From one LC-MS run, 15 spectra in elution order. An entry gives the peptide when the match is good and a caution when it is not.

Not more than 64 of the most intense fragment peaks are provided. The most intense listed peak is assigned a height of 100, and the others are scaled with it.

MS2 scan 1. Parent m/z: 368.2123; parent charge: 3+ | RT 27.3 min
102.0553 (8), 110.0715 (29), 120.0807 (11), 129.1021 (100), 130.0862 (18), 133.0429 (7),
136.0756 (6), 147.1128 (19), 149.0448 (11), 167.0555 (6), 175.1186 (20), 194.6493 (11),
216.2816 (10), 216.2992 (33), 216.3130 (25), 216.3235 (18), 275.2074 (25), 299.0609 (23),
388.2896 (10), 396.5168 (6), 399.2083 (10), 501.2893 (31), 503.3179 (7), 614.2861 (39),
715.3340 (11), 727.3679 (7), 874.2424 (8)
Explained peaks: no ion series assigned
Possible sequences: not identified

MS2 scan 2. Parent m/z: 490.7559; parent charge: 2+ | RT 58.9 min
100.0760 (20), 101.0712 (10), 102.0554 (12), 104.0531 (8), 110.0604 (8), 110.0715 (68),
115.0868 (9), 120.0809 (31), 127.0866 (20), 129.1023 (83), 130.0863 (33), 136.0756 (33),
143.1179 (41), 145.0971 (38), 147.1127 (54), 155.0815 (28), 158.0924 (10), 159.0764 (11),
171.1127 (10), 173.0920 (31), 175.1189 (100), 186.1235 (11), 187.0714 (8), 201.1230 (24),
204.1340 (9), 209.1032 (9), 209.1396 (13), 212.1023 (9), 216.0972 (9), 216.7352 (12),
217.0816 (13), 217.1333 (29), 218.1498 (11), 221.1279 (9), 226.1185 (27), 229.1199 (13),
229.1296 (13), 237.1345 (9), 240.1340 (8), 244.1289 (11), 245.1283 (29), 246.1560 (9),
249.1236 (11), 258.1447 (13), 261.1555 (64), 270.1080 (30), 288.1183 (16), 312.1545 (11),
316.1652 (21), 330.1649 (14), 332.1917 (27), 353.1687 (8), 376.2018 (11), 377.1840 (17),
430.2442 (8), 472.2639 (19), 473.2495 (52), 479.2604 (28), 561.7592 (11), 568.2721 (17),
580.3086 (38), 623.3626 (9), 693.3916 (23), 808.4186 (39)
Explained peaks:
129.10 → y1-H2O
261.16 → y2
147.11 → y1
808.42 → y7
580.31 → y5
145.10 → a2
130.09 → y1-NH3
173.09 → b2
120.08 → imm(F)
270.11 → b3-H2O
155.08 → b2-H2O
479.26 → y4
332.19 → y3
693.39 → y6
288.12 → b3
330.16 → int. TDL
244.13 → y2-NH3
312.15 → int. TDL-H2O
240.13 → y4++
Possible sequences: {"ATDLTFANK": "confident, 99%"}
Theoretical neutral mass: 979.4975 Da
Error: -0.2 ppm
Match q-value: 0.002

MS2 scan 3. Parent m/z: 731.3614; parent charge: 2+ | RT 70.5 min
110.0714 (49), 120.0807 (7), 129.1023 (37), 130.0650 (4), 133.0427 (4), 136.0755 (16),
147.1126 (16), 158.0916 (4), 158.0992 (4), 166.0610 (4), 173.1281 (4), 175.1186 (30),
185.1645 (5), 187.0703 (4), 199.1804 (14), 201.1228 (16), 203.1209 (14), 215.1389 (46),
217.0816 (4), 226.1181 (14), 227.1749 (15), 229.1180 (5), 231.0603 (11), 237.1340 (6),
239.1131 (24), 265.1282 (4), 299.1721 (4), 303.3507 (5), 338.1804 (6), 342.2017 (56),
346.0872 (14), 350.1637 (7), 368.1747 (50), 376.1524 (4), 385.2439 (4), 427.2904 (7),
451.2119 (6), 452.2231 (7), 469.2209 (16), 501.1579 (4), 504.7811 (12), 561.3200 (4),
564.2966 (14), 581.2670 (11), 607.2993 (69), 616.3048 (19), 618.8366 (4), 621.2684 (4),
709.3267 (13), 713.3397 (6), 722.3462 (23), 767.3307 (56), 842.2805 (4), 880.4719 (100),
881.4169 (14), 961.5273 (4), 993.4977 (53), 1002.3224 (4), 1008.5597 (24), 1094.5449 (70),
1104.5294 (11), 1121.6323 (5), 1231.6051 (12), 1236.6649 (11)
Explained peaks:
1094.54 → y9
607.30 → y10-H2O++
767.33 → y6
993.50 → y8
368.17 → b3
110.07 → imm(H)
215.14 → int. TL
175.12 → y1
239.11 → int. HT
616.30 → y10++
136.08 → imm(Y)
469.22 → b4
227.17 → int. LL
564.30 → b5-H2O
203.12 → a2
199.18 → int. LL-CO
1231.61 → y10
581.27 → y4
350.16 → b3-H2O
452.22 → y3
237.13 → int. VH
451.21 → b4-H2O
338.18 → y2
385.24 → int. TLLG
158.09 → y1-NH3
187.07 → int. GE
Possible sequences: {"MVHTLLGEENYR": "confident, 99%"}
Theoretical neutral mass: 1460.7082 Da
Error: +0.0 ppm
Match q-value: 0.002

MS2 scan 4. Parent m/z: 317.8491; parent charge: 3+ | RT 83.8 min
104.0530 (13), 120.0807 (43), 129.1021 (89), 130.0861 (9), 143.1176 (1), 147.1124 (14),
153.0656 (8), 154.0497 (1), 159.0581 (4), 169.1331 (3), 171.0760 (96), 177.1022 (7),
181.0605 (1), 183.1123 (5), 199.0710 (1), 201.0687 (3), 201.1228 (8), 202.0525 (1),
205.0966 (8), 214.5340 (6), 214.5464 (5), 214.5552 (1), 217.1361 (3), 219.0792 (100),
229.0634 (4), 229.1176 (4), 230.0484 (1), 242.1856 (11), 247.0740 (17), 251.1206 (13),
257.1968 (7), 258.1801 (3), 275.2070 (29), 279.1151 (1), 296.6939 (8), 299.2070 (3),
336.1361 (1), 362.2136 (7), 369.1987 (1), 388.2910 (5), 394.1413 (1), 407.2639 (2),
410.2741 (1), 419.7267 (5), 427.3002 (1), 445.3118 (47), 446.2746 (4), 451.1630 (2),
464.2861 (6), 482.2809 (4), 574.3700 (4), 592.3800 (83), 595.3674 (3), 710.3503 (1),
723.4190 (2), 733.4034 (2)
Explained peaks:
129.10 → y1-H2O
592.38 → y5
445.31 → y4
120.08 → imm(F)
275.21 → y2
147.11 → y1
104.05 → imm(M)
130.09 → y1-NH3
201.12 → a2
296.69 → y5++
257.20 → y2-H2O
362.21 → y6++
388.29 → y3
419.73 → y7++
446.27 → int. FGIK
229.12 → b2
299.21 → int. GIK
258.18 → y2-NH3
723.42 → y6
451.16 → int. DMFG
394.14 → int. DMF
427.30 → y4-H2O
336.14 → int. MFG
Possible sequences: {"IDMFGIKK": "confident, 99%"}
Theoretical neutral mass: 950.5259 Da
Error: -0.5 ppm
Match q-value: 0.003

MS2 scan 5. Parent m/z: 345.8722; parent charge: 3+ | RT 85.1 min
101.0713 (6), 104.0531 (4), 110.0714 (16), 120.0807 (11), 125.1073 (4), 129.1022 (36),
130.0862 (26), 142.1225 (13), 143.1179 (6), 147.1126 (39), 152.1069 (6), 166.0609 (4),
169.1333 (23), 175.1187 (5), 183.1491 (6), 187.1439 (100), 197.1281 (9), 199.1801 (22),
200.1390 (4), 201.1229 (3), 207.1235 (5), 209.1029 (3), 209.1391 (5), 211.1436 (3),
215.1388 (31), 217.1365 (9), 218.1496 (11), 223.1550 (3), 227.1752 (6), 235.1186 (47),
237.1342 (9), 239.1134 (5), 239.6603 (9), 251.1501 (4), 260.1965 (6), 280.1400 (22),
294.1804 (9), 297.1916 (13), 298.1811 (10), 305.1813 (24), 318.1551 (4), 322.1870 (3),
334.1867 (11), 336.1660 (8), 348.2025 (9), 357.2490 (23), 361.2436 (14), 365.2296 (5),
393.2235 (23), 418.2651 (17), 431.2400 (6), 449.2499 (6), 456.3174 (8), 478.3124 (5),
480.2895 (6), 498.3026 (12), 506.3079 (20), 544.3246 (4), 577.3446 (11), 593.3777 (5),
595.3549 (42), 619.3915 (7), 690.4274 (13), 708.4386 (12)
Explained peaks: no ion series assigned
Possible sequences: unidentified

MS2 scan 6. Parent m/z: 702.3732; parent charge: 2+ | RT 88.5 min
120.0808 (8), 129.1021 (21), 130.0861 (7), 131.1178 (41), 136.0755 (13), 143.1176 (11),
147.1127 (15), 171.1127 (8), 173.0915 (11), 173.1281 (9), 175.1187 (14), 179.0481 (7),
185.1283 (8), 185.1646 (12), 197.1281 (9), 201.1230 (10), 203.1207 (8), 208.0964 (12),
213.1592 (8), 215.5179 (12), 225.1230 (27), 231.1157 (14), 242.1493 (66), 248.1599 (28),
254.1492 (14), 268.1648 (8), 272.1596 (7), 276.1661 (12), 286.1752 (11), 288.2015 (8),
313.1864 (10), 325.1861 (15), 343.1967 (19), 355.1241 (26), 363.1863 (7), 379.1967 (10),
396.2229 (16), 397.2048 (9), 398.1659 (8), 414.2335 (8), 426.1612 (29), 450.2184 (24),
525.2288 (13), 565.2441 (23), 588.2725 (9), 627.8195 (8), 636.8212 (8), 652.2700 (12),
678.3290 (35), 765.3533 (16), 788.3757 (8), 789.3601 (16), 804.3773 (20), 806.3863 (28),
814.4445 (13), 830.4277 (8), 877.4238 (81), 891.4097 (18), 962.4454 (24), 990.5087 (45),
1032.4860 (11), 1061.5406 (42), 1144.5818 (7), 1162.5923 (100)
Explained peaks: no ion series assigned
Possible sequences: unidentified

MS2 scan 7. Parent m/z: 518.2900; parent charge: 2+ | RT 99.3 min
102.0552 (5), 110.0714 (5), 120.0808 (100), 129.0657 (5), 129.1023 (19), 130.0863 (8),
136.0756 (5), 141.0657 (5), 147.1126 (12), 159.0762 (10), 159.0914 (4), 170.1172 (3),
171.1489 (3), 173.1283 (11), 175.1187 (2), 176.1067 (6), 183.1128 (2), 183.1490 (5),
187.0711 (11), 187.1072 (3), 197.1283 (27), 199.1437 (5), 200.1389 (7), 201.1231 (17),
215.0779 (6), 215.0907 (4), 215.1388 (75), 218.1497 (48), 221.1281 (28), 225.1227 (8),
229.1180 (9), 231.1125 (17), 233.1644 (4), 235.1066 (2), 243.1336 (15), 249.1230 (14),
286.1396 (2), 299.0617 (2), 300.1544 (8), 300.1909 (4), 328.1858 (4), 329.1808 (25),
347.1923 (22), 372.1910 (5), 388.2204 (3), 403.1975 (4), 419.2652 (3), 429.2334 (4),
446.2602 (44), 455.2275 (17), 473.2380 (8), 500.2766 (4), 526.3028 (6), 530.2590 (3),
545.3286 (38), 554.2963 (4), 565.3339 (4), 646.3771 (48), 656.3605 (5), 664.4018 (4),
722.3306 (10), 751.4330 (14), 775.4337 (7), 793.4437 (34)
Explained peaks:
120.08 → imm(F)
215.14 → a2
646.38 → y6
218.15 → y2
446.26 → y4
545.33 → y5
793.44 → y7
221.13 → int. FT-CO
329.18 → y3-H2O
347.19 → y3
129.10 → y1-H2O
231.11 → int. FT-H2O
201.12 → y2-NH3
243.13 → b2
249.12 → int. FT
147.11 → y1
229.12 → int. VE
130.09 → y1-NH3
225.12 → b2-H2O
473.24 → b4-H2O
300.15 → int. VEA
200.14 → y2-H2O
775.43 → y7-H2O
102.06 → a1
199.14 → int. VV
372.19 → b3-H2O
328.19 → int. VVE
429.23 → y4-NH3
300.19 → int. TVV
388.22 → y7-H2O++
171.15 → int. VV-CO
Possible sequences: {"ELFTVVEAK": "confident, 99%"}
Theoretical neutral mass: 1034.5648 Da
Error: +0.6 ppm
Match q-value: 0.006

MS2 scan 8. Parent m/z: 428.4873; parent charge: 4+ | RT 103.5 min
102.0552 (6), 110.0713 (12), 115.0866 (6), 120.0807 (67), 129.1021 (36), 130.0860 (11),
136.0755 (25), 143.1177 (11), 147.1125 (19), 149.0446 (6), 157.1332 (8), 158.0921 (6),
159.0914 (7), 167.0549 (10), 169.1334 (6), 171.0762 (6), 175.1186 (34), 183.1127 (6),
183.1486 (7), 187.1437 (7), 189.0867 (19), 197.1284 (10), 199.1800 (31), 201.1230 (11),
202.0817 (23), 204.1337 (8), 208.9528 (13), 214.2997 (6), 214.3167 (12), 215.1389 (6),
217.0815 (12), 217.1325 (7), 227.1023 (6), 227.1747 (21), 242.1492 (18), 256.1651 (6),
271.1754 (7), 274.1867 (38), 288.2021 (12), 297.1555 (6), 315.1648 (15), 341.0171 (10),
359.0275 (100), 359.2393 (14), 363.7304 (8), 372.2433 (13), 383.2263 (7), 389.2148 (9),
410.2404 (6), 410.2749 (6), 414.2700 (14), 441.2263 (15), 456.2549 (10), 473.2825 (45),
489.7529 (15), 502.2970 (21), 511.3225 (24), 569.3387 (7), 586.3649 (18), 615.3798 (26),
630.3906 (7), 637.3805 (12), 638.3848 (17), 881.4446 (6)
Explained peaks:
120.08 → imm(F)
473.28 → y4
175.12 → y1
586.36 → y5
441.23 → b8++
489.75 → b9++
359.24 → y3
110.07 → imm(H)
288.20 → y2
456.25 → y4-NH3
271.18 → y2-NH3
569.34 → y5-NH3
881.44 → b8
158.09 → y1-NH3
102.06 → imm(E)
Possible sequences: {"SKGHTLQEPFLNALR": "confident, 98%"}
Theoretical neutral mass: 1709.9213 Da
Error: -0.7 ppm
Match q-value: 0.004

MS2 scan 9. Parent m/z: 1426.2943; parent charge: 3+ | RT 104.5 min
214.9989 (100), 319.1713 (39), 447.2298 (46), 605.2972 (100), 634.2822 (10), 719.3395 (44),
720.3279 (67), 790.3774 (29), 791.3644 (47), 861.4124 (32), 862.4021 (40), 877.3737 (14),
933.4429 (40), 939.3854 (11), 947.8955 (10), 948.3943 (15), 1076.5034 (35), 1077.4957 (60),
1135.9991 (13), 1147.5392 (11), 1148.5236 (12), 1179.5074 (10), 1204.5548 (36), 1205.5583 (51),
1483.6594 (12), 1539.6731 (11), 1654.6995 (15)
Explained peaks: no ion series assigned
Possible sequences: unknown

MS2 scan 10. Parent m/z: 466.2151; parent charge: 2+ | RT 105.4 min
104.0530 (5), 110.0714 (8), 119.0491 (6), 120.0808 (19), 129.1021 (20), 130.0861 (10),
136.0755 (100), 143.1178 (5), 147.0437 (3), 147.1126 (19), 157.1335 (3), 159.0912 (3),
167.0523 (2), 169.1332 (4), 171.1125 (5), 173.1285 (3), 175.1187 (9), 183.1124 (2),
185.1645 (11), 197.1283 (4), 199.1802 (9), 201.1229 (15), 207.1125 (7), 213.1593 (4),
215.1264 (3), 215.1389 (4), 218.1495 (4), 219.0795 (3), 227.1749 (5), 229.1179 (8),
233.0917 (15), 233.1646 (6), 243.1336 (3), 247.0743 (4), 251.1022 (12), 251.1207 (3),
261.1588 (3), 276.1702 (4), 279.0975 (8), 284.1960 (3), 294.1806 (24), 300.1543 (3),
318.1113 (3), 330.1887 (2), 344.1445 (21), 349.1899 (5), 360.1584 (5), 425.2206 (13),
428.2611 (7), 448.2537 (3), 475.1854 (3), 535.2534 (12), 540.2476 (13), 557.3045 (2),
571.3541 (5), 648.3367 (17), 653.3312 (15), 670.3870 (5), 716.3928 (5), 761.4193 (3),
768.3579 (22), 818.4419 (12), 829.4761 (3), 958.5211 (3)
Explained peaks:
136.08 → imm(Y)
294.18 → y2
768.36 → y6
344.14 → int. DID
129.10 → y1-H2O
120.08 → imm(F)
147.11 → y1
653.33 → y5
201.12 → int. DI-CO
540.25 → y4
425.22 → y3
251.10 → a2
130.09 → y1-NH3
229.12 → int. DI
279.10 → b2
360.16 → int. IDM
104.05 → imm(M)
247.07 → int. DM
276.17 → y2-H2O
475.19 → int. DIDM
219.08 → int. DM-CO
Possible sequences: {"YDIDMFK": "probable, 95%"}
Theoretical neutral mass: 930.4157 Da
Error: -0.1 ppm
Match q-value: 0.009

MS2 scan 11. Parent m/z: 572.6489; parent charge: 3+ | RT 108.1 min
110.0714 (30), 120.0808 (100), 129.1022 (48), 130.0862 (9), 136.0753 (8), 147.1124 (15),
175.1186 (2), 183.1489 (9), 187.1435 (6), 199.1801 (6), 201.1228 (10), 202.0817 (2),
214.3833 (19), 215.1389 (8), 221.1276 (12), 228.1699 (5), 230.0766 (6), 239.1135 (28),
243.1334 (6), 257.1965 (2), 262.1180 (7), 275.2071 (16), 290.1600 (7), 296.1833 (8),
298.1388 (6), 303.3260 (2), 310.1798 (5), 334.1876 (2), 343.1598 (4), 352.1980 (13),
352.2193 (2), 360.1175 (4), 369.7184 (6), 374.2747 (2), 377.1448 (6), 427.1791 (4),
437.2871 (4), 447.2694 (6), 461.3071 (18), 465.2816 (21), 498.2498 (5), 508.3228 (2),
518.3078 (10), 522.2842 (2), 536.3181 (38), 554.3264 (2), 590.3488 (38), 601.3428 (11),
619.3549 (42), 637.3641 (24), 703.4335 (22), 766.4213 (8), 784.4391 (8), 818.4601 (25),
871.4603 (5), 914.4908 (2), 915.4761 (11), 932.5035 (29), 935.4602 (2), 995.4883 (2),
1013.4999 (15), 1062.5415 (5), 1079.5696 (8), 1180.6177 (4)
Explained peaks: no ion series assigned
Possible sequences: no reliable match

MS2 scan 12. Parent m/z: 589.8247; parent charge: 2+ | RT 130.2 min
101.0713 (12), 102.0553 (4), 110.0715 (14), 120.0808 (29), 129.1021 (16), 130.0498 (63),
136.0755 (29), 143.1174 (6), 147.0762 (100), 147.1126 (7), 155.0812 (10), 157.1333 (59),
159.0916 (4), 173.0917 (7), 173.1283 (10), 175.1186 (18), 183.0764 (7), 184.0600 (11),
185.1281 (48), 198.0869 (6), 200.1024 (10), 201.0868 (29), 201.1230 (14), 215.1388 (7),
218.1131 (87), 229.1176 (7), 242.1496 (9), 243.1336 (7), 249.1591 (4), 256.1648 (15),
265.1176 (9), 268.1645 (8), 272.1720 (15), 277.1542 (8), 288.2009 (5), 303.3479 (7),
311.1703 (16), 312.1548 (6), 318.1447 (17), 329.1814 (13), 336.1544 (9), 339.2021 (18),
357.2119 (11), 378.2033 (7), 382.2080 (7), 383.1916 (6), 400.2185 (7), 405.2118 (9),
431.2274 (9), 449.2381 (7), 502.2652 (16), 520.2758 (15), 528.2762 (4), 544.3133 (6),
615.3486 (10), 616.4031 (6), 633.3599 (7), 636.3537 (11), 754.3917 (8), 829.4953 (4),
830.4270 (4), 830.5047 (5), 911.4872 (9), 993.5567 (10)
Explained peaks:
147.08 → y1
218.11 → y2
130.05 → y1-NH3
157.13 → a2
185.13 → b2
201.09 → y2-NH3
136.08 → imm(Y)
339.20 → b4-H2O
318.14 → int. TAY-H2O
311.17 → int. IQS-H2O
502.27 → b5-H2O
520.28 → b5
201.12 → int. SI
329.18 → int. IQS
101.07 → imm(Q)
357.21 → b4
200.10 → y2-H2O
173.13 → int. SI-CO
155.08 → int. TA-H2O
615.35 → b6-H2O
336.15 → int. TAY
242.15 → int. IQ
405.21 → int. YIQ
277.15 → int. YI
268.16 → b3-H2O
400.22 → y4-H2O
633.36 → b6
449.24 → int. LTAY
215.14 → int. LT
173.09 → int. TA
249.16 → int. YI-CO
528.28 → y5-H2O
Possible sequences: {"ALTAYIQSIAQ": "probable, 95%"}
Theoretical neutral mass: 1177.6343 Da
Error: +0.5 ppm
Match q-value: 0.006

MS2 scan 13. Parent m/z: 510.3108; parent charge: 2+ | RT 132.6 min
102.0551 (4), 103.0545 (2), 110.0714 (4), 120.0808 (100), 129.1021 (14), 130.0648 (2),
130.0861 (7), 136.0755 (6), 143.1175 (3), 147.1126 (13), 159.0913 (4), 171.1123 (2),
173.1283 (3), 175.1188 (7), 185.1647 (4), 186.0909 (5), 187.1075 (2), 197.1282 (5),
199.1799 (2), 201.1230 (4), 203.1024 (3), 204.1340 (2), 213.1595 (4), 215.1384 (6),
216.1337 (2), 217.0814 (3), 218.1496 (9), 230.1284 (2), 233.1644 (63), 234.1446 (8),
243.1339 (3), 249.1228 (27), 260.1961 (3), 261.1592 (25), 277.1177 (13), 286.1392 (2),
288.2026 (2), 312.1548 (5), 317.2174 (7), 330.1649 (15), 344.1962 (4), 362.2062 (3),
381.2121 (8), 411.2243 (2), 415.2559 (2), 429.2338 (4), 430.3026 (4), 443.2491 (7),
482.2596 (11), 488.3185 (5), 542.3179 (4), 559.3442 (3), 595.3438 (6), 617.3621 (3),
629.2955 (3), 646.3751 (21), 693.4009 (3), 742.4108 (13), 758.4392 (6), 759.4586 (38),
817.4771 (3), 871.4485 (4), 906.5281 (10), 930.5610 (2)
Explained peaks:
120.08 → imm(F)
233.16 → a2
759.46 → y7
261.16 → b2
646.38 → y6
330.16 → int. LSE
129.10 → y1-H2O
147.11 → y1
906.53 → y8
218.15 → y2
443.25 → int. LSEL
130.09 → y1-NH3
317.22 → y3
215.14 → int. EL-CO
312.15 → int. LSE-H2O
430.30 → y4
102.06 → imm(E)
429.23 → int. SELV
201.12 → y2-NH3
185.16 → int. LV-CO
213.16 → int. LV
542.32 → y5-NH3
559.34 → y5
217.08 → int. SE
243.13 → int. EL
143.12 → int. VA-CO
171.11 → int. VA
Possible sequences: {"LFLSELVAK": "confident, 99%"}
Theoretical neutral mass: 1018.6063 Da
Error: +0.7 ppm
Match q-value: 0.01

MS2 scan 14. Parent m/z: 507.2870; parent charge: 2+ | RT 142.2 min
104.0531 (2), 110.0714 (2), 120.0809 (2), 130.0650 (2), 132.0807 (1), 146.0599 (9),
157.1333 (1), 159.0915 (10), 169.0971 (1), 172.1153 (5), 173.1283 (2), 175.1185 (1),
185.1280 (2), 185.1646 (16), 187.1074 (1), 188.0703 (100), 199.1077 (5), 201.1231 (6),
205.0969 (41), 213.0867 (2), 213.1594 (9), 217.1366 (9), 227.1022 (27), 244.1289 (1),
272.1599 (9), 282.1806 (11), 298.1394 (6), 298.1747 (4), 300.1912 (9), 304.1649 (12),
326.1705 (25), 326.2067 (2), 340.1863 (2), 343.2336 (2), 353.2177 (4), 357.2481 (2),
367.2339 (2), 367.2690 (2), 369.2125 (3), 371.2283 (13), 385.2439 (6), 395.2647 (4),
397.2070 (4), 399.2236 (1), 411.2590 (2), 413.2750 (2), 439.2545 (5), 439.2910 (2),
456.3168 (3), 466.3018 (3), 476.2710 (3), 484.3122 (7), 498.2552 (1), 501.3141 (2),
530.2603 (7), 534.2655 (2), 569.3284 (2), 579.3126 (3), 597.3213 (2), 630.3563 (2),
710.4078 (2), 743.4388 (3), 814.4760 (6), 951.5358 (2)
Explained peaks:
205.10 → y1
326.17 → int. PEV
185.16 → a2
371.23 → int. VSLA
304.16 → y2
282.18 → b3-H2O
159.09 → imm(W)
272.16 → int. SLA
213.16 → b2
300.19 → b3
484.31 → b5
530.26 → y4
298.14 → int. APE
397.21 → int. APEV
395.26 → b4-H2O
456.32 → a5
369.21 → int. SLAP
466.30 → b5-H2O
413.28 → b4
710.41 → b7
Possible sequences: {"IVSLAPEVW": "probable, 90%"}
Theoretical neutral mass: 1012.5593 Da
Error: +0.1 ppm
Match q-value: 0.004

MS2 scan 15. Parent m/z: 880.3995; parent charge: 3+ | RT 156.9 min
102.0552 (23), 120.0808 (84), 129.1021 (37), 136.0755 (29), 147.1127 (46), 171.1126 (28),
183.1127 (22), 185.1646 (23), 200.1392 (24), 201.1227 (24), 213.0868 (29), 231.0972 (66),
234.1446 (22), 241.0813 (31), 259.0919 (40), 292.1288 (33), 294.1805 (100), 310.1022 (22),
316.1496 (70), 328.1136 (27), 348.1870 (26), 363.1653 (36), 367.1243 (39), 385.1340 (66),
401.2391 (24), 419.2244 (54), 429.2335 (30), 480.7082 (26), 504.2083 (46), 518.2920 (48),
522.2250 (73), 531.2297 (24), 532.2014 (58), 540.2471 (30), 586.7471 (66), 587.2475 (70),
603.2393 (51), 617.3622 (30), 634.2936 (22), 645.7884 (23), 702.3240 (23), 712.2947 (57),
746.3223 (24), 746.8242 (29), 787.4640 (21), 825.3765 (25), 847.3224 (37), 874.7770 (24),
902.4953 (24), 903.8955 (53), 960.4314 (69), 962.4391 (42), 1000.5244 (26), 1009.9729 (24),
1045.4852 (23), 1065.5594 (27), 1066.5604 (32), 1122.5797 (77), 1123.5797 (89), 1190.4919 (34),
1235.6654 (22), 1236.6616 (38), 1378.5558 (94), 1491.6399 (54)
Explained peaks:
294.18 → y2
1378.56 → y12
120.08 → imm(F)
316.15 → int. LSD
960.43 → y17++
385.13 → b4-H2O
231.10 → a2
532.20 → b5-H2O
712.29 → y6
1491.64 → y13
903.90 → y16++
603.24 → b6-H2O
147.11 → y1
962.44 → y8
259.09 → b2
129.10 → y1-H2O
363.17 → int. SGFA
292.13 → int. SGF
241.08 → b2-H2O
429.23 → int. LSDI
540.25 → y4
746.82 → y13++ M+1
171.11 → int. AV
328.11 → b3-H2O
825.38 → y7
746.32 → y13++
201.12 → int. LS
1009.97 → y18++
102.06 → a1
1045.49 → y19++
183.11 → int. LS-H2O
Possible sequences: {"EESGFAVLSDILGDEDHLGDMDFK": "confident, 99%"}
Theoretical neutral mass: 2638.1745 Da
Error: +0.8 ppm
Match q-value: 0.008

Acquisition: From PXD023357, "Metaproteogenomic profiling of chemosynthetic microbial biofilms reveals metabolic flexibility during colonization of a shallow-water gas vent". Experimental condition: organism: microbial mat metagenome (Epsilon- and Gammaproteobacteria); material: filamentous microbial biofilm; setting: shallow-water marine gas vent, about 3 m depth; extract: total protein, Laemmli buffer and urea, in-gel trypsin digest; method: label-free nanoLC-MS/MS, C18, Q Exactive HF, data-dependent acquisition. The protein sample was treated with trypsin for digestion.